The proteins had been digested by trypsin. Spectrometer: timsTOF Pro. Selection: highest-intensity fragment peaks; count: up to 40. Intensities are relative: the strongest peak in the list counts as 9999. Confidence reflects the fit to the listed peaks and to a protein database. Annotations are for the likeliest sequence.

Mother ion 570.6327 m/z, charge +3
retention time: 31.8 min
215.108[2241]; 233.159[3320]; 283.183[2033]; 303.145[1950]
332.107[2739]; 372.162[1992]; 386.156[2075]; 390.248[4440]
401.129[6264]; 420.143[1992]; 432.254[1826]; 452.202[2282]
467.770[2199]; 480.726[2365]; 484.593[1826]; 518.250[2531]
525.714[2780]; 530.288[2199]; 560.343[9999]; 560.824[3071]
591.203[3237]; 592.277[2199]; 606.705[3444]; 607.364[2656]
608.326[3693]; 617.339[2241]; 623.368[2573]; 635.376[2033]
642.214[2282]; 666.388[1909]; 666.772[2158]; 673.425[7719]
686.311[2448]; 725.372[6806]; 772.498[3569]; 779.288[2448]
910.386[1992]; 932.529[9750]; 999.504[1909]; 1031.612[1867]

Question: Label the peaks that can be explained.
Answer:
ion	m/z
int SED	332.107
y3	390.248
y5	560.343
y11-18^2	608.326
y11^2	617.339
y6	673.425
y13^2	725.372
y7	772.498
y8	932.529
y9	1031.612

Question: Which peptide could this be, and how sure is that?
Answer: FLSEDSVC[Carbamidomethyl]VLGISKR
ID confidence: 0.99
Not ruled out: none

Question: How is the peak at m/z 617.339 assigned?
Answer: Peak m/z 617.339 -> y11^2: the last 11 residues (DSVCVLGISKR), charge 2+.

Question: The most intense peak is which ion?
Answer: m/z 560.343 is labelled y5, which refers to the last 5 residues (GISKR), charge 1+.

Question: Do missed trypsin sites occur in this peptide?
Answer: The missed-cleavage count is 1, with no cut after K14.

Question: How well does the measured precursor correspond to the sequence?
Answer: Calculated m/z 570.6345 implies an error of -3.2 ppm.